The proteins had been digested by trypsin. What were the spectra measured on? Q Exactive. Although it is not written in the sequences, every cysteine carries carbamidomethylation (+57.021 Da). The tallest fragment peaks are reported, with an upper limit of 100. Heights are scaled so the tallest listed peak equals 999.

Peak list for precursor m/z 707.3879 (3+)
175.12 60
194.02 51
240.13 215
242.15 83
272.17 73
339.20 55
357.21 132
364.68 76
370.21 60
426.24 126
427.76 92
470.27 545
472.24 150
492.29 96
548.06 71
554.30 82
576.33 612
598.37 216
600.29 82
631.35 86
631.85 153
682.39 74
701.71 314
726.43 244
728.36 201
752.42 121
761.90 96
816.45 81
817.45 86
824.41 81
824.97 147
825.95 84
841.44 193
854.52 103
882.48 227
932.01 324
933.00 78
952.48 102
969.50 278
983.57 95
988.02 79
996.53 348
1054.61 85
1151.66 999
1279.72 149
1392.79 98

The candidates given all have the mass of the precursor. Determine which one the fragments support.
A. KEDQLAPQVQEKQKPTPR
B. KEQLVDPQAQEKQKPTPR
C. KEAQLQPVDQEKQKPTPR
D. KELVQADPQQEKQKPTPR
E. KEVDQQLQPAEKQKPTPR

The answer is E.

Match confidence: 0.99
Explained peaks: {"175.12": "y1", "272.17": "y2", "470.27": "y4", "598.37": "y5", "726.43": "y6", "854.52": "y7", "427.76": "y7++", "983.57": "y8", "492.29": "y8++", "1054.61": "y9", "1151.66": "y10", "576.33": "y10++", "1279.72": "y11", "1392.79": "y12", "824.97": "y14++", "882.48": "y15++", "932.01": "y16++", "996.53": "y17++", "357.21": "b3", "472.24": "b4", "600.29": "b5", "728.36": "b6", "364.68": "b6++", "841.44": "b7", "969.50": "b8", "761.90": "b13++", "825.95": "b14++", "631.35": "y11-H2O++", "631.85": "y11-NH3++", "752.42": "y13-NH3++", "816.45": "y14-NH3++", "988.02": "y17-NH3++", "240.13": "b2-H2O", "339.20": "b3-H2O", "824.41": "b7-NH3", "952.48": "b8-NH3", "701.71": "p-NH3+++", "242.15": "int QL", "370.21": "int QQL", "426.24": "int PAEK", "554.30": "int PAEKQ", "682.39": "int PAEKQK"}